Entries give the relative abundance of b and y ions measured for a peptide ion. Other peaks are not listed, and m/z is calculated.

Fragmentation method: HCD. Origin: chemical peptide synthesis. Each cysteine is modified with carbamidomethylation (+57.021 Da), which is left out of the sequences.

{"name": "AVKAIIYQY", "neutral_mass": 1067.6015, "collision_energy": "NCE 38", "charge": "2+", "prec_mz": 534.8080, "msms": [[171.113, 13, "b2"], [182.081, 100, "y1"], [298.710, 1, "b6++"], [299.208, 20, "b3"], [310.140, 15, "y2"], [370.245, 76, "b4"], [444.271, 4, "b8++"], [473.203, 3, "y3"], [483.329, 79, "b5"], [596.413, 56, "b6"], [759.476, 7, "b7"], [887.535, 1, "b8"], [898.503, 2, "y7"]]}

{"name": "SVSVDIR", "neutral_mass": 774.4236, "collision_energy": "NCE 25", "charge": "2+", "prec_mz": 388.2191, "msms": [[175.119, 3, "y1"], [187.108, 24, "b2"], [274.140, 2, "b3"], [288.203, 41, "y2"], [295.169, 1, "y5++"], [344.703, 1, "y6++"], [403.230, 8, "y3"], [488.235, 1, "b5"], [502.298, 5, "y4"], [589.330, 100, "y5"], [688.399, 1, "y6"]]}

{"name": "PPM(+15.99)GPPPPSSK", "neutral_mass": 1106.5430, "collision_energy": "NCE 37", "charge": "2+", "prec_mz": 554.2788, "msms": [[147.113, 100, "y1"], [195.113, 19, "b2"], [234.145, 60, "y2"], [355.198, 27, "y7++"], [399.170, 32, "b4"], [418.230, 33, "y4"], [496.222, 84, "b5"], [505.752, 65, "y10++"], [515.282, 52, "y5"], [593.275, 30, "b6"], [612.335, 45, "y6"], [709.388, 39, "y7"], [766.409, 58, "y8"]]}

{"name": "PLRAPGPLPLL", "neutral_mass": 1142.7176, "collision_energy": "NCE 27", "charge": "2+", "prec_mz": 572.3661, "msms": [[132.102, 1, "y1"], [211.144, 21, "b2"], [245.186, 3, "y2"], [342.239, 62, "y3"], [345.208, 5, "b7++"], [367.245, 1, "b3"], [401.750, 18, "b8++"], [438.282, 4, "b4"], [450.277, 46, "b9++"], [455.323, 1, "y4"], [506.819, 26, "b10++"], [535.335, 1, "b5"], [552.376, 1, "y5"], [592.357, 4, "b6"], [609.397, 1, "y6"], [689.409, 1, "b7"], [706.450, 3, "y7"], [777.487, 1, "y8"], [802.493, 100, "b8"], [933.588, 3, "y9"], [1012.630, 3, "b10"], [1046.672, 1, "y10"]]}

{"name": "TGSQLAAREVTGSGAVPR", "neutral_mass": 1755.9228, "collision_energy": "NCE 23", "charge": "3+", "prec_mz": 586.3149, "msms": [[159.076, 7, "b2"], [175.119, 1, "y1"], [246.108, 4, "b3"], [272.172, 5, "y2"], [293.669, 2, "y6++"], [322.180, 1, "y7++"], [371.240, 4, "y3"], [372.704, 7, "y8++"], [374.167, 6, "b4"], [393.217, 2, "b8++"], [422.238, 1, "y9++"], [442.277, 4, "y4"], [457.738, 19, "b9++"], [487.251, 8, "b5"], [499.299, 15, "y5"], [507.272, 21, "b10++"], [557.796, 16, "b11++"], [558.288, 10, "b6"], [564.810, 6, "y11++"], [586.307, 100, "b12++"], [600.328, 20, "y12++"], [629.325, 1, "b7"], [629.823, 6, "b13++"], [635.847, 52, "y13++"], [643.352, 26, "y7"], [658.334, 2, "b14++"], [692.389, 30, "y14++"], [693.852, 4, "b15++"], [743.386, 2, "b16++"], [744.400, 34, "y8"], [756.418, 12, "y15++"], [785.426, 1, "b8"], [791.913, 1, "b17++"], [799.934, 11, "y16++"], [828.445, 5, "y17++"], [843.468, 2, "y9"], [914.469, 7, "b9"], [972.511, 1, "y10"], [1013.537, 7, "b10"], [1114.585, 1, "b11"], [1171.607, 1, "b12"]]}

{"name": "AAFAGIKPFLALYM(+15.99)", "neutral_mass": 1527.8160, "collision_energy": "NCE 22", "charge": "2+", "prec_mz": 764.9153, "msms": [[143.081, 1, "b2"], [166.053, 53, "y1"], [290.150, 7, "b3"], [329.117, 100, "y2"], [361.187, 5, "b4"], [418.208, 5, "b5"], [442.201, 21, "y3"], [508.800, 2, "b10++"], [513.238, 7, "y4"], [531.293, 16, "b6"], [544.319, 21, "b11++"], [600.861, 23, "b12++"], [620.344, 1, "y11++"], [626.322, 3, "y5"], [659.388, 3, "b7"], [682.392, 8, "b13++"], [693.878, 3, "y12++"], [870.443, 8, "y7"], [903.509, 2, "b9"], [998.538, 8, "y8"], [1016.593, 9, "b10"], [1087.630, 32, "b11"], [1111.622, 2, "y9"], [1168.643, 7, "y10"], [1200.714, 60, "b12"], [1239.681, 3, "y11"], [1363.777, 22, "b13"], [1386.749, 1, "y12"]]}

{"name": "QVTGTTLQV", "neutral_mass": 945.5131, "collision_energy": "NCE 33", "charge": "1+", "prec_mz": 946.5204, "msms": [[228.134, 100, "b2"], [246.145, 41, "y2"], [329.182, 35, "b3"], [359.229, 11, "y3"], [386.203, 10, "b4"], [487.251, 16, "b5"], [588.299, 13, "b6"], [701.383, 20, "b7"], [719.393, 5, "y7"], [829.441, 7, "b8"]]}

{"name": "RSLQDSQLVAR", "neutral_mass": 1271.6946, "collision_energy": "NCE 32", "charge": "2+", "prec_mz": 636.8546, "msms": [[175.119, 56, "y1"], [246.156, 6, "y2"], [344.175, 2, "b6++"], [345.224, 4, "y3"], [408.204, 5, "b7++"], [458.309, 5, "y4"], [464.746, 5, "b8++"], [485.283, 6, "b4"], [586.367, 3, "y5"], [600.310, 70, "b5"], [673.399, 100, "y6"], [687.342, 7, "b6"], [788.426, 14, "y7"], [815.401, 26, "b7"], [916.485, 9, "y8"], [928.485, 25, "b8"], [1027.553, 17, "b9"], [1029.569, 14, "y9"], [1098.590, 18, "b10"], [1116.601, 33, "y10"]]}

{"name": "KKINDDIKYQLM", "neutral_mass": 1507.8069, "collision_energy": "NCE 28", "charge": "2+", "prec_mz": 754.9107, "msms": [[150.058, 14, "y1"], [257.197, 26, "b2"], [263.142, 25, "y2"], [370.281, 32, "b3"], [391.201, 12, "y3"], [478.282, 9, "b8++"], [484.324, 10, "b4"], [559.814, 11, "b9++"], [599.351, 17, "b5"], [623.843, 72, "b10++"], [680.385, 100, "b11++"], [682.359, 18, "y5"], [690.863, 31, "y11++"], [714.378, 26, "b6"], [795.443, 10, "y6"], [827.462, 41, "b7"], [910.470, 15, "y7"], [955.557, 25, "b8"], [1118.620, 18, "b9"], [1246.679, 9, "b10"], [1252.624, 14, "y10"]]}

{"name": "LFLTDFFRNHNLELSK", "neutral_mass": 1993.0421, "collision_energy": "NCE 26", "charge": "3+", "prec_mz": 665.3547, "msms": [[147.113, 1, "y1"], [234.145, 2, "y2"], [261.160, 29, "b2"], [347.229, 2, "y3"], [374.244, 3, "b3"], [475.292, 1, "b4"], [476.271, 1, "y4"], [555.804, 1, "y9++"], [589.356, 1, "y5"], [590.318, 1, "b5"], [629.339, 2, "y10++"], [646.333, 1, "b10++"], [702.873, 8, "y11++"], [759.896, 1, "b12++"], [760.386, 12, "y12++"], [810.910, 44, "y13++"], [824.418, 3, "b13++"], [867.452, 100, "y14++"], [880.960, 1, "b14++"], [940.986, 25, "y15++"]]}

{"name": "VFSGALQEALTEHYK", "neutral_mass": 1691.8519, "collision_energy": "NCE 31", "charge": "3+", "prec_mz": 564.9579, "msms": [[147.113, 20, "y1"], [247.144, 54, "b2"], [310.176, 24, "y2"], [431.227, 7, "y7++"], [447.235, 35, "y3"], [462.235, 9, "b5"], [559.777, 10, "y9++"], [575.319, 7, "b6"], [576.278, 22, "y4"], [616.320, 19, "y10++"], [651.838, 6, "y11++"], [677.325, 70, "y5"], [680.349, 27, "y12++"], [723.865, 77, "y13++"], [790.409, 59, "y6"], [797.399, 23, "y14++"], [832.420, 6, "b8"], [861.446, 73, "y7"], [990.489, 100, "y8"], [1118.548, 65, "y9"], [1231.632, 11, "y10"]]}

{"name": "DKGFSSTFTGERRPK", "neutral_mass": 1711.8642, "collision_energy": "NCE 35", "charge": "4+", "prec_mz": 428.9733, "msms": [[147.113, 7, "y1"], [186.127, 1, "y4+++"], [244.129, 7, "b2"], [244.166, 5, "y2"], [268.129, 3, "b5++"], [278.688, 12, "y4++"], [281.831, 1, "y7+++"], [301.151, 6, "b3"], [330.854, 1, "y8+++"], [371.720, 13, "y6++"], [422.243, 73, "y7++"], [448.219, 15, "b4"], [495.778, 100, "y8++"], [535.251, 6, "b5"], [546.301, 59, "y9++"], [589.817, 30, "y10++"], [622.283, 2, "b6"], [633.333, 6, "y11++"]]}

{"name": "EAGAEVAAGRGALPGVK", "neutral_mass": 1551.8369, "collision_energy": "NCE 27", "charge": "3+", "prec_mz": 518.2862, "msms": [[147.113, 5, "y1"], [200.631, 1, "y4++"], [201.087, 10, "b2"], [246.181, 1, "y2"], [258.108, 10, "b3"], [303.203, 1, "y3"], [329.146, 1, "b4"], [399.253, 1, "y8++"], [400.255, 8, "y4"], [427.764, 11, "y9++"], [458.188, 1, "b5"], [463.283, 22, "y10++"], [485.241, 1, "b11++"], [498.801, 96, "y11++"], [513.340, 1, "y5"], [548.335, 100, "y12++"], [557.257, 1, "b6"], [577.302, 1, "b13++"], [584.377, 1, "y6"], [612.857, 90, "y13++"], [641.398, 1, "y7"], [648.375, 10, "y14++"], [676.886, 56, "y15++"], [712.404, 6, "y16++"], [854.521, 1, "y9"], [925.558, 1, "y10"], [996.595, 1, "y11"]]}